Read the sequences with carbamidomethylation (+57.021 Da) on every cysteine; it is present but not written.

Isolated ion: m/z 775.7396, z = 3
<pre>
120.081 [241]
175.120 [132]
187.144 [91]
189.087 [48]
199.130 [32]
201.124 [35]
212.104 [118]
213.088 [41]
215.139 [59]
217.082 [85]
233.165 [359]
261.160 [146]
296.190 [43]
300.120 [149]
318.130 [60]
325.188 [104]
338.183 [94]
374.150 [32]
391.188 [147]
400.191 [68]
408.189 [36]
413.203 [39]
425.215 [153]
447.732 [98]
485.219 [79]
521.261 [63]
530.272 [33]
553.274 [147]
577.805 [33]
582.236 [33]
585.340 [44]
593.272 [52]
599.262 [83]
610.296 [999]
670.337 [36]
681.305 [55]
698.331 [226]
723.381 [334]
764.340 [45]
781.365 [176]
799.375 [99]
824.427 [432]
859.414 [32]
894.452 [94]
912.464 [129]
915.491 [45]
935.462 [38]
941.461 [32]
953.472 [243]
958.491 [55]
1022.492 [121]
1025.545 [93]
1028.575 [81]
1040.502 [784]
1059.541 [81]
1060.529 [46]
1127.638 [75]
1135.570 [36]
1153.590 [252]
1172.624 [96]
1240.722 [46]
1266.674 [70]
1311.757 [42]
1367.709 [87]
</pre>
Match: FLPNLCNVTLISETLGQSYR
Chance of being right: 99%
Molecular formula: C103H165N27O32S
Monoisotopic mass: 2324.1835 Da
Precursor error: +5.8 ppm
Intensity explained: 79%
Cleavages seen: 15 of 19
Protein: Large ribosomal subunit protein bL28 (rpmB, Q57AP2)
Peak assignments: 610.296 is y5, 1040.502 is y9, 824.427 is y7, 233.165 is a2, 723.381 is y6, 1153.590 is y10, 953.472 is y8, 120.081 is Imm-F, 698.331 is internal PNLCNV, 425.215 is y3, 300.120 is internal SET-H2O, 553.274 is y4, 261.160 is b2, 175.120 is y1, 1022.492 is y9-H2O, 212.104 is internal PN, 325.188 is internal LPN, 1172.624 is b10, 338.183 is y2, 187.144 is internal TL-CO, 1367.709 is y12, 217.082 is internal SE, 599.262 is internal PNLCN, 1059.541 is b9, 485.219 is internal PNLC, 1266.674 is y11, 318.130 is internal SET, 215.139 is internal TL, 958.491 is b8, 593.272 is y5-NH3, 189.087 is internal SE-CO, 585.340 is b5, 935.462 is y8-H2O, 1135.570 is y10-H2O, 408.189 is y3-NH3, 201.124 is internal VT, 859.414 is b7, 374.150 is internal CNV, 941.461 is b8-NH3

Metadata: This sample is of Brucella abortus origin. Proteins were digested with trypsin. Data acquired on Q Exactive.